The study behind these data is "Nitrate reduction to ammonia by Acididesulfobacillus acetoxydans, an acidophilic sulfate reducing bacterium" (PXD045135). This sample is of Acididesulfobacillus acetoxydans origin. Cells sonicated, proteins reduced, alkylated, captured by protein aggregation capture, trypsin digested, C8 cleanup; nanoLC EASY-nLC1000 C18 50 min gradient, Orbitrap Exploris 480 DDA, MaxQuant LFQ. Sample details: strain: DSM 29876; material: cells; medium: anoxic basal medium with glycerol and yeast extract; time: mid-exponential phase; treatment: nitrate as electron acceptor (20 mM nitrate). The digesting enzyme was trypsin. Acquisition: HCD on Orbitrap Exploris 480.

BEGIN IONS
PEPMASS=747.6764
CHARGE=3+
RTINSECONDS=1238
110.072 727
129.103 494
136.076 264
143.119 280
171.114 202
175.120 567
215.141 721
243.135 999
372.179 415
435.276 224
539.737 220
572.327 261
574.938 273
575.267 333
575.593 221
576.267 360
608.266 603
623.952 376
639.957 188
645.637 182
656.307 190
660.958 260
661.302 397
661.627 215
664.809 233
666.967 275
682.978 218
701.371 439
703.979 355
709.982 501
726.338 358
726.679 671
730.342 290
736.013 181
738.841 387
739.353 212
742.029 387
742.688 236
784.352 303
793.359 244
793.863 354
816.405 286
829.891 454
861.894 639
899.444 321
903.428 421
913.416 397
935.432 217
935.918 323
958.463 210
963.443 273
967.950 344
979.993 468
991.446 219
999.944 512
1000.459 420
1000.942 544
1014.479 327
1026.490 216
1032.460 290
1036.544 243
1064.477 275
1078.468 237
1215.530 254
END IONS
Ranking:
1) IEEFHQEIHDM[+15.9949]DEHLFR	secure
Chemical formula: C98H141N27O32S | Theoretical neutral mass: 2239.9957 Da | Precursor mass error: +5.2 ppm | Bond coverage: 14 of 16 | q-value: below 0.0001 | Protein's organism: Acididesulfobacillus acetoxydans | Stretches of unproven order: Q6-E7, L15-F16
Peaks accounted for:
- y1 +R, 175.120
- y3 +LF, 435.276
- y4 +H, 572.327
- y5 +E, 701.371
- y6 +D, 816.405
- y7 +M[+15.9949], 963.443
- y8 +D, 1078.468
- y8++, 539.737
- y9 +H, 1215.530
- y9++, 608.266
- y10++ +I, 664.809
- y12++ +QE, 793.359
- y13++ +H, 861.894
- y14++ +F, 935.432
- y14+++, 623.952
- y15++ +E, 999.944
- y15+++, 666.967
- y16++ +E, 1064.477
- y16+++, 709.982
- b2 +IE, 243.135
- b3 +E, 372.179
- b5 +FH, 656.307
- b7 +QE, 913.416
- b8 +I, 1026.490
- y7-CH4SO, 899.444
- y9-CH4SO++, 576.267
- y13-CH4SO++, 829.891
- y14-CH4SO++, 903.428
- y15-CH4SO++, 967.950
- y15-NH3++, 991.446
- a2, 215.141
- imm. H, 110.072
- y12++ isotope, 793.863